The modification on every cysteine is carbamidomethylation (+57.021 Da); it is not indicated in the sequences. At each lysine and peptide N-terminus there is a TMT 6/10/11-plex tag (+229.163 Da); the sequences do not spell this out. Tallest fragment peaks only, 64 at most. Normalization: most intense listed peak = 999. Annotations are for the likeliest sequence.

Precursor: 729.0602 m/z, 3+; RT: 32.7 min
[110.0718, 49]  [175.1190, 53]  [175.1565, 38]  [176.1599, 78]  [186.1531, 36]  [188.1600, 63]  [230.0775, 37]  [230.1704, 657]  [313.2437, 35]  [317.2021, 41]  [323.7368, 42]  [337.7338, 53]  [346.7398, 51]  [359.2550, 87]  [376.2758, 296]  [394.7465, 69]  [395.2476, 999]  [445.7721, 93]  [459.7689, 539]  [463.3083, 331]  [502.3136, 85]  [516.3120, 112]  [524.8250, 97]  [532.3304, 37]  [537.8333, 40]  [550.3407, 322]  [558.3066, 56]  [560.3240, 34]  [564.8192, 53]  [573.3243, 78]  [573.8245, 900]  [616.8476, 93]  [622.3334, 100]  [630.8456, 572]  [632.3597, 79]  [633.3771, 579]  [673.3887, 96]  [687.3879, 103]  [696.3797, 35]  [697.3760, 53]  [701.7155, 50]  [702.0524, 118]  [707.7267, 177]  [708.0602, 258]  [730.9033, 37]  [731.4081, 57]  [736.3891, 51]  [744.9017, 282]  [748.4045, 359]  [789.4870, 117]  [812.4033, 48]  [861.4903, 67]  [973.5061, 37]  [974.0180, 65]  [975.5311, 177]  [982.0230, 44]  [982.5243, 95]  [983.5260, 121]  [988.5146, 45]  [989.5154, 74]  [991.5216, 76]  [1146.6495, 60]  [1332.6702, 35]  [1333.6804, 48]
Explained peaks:
  376.2758 y_1
  463.3083 y_2
  550.3407 y_3
  697.3760 y_4
  812.4033 y_5
  317.2021 b_1
  337.7338 b_2^2+
  789.4870 b_3
  395.2476 b_3^2+
  459.7689 b_4^2+
  516.3120 b_5^2+
  1146.6495 b_6
  573.8245 b_6^2+
  630.8456 b_7^2+
  687.3879 b_8^2+
  744.9017 b_9^2+
  532.3304 y_3-18
  633.3771 y_4-64
  748.4045 y_5-64
  861.4903 y_6-64
  975.5311 y_7-64
  564.8192 b_6-18^2+
  622.3334 b_7-17^2+
  736.3891 b_9-17^2+
  707.7267 precursor-64^3+
  230.0775 int(DN)
  230.1704 cleaved tag
  708.0602 precursor-64^3+ iso1
Call: SKDEIDNLDM[Oxidation]SSK (confidence 99%)
Mods: oxidation on M10 | Chemical formula: C83[13C]12H160N19[15N]3O33S | Intensity explained: 76% | Protein: ATP-dependent translocase ABCB1 (Abcb1a, P21447) | Stretches of unproven order: none

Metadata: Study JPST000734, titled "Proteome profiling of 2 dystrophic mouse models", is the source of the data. Taxon: Mus musculus. Sample conditions: strain: C57BL/6 background; material: tibialis anterior muscle; health: mixed: healthy and Duchenne muscular dystrophy models; time: 80 weeks of age; multiplexed genotypes: wild type, mdx, mdx52 (3 mice each); fraction: IEF fraction 30. Protease for the digest: trypsin. How were the spectra acquired? On Q Exactive, using HCD.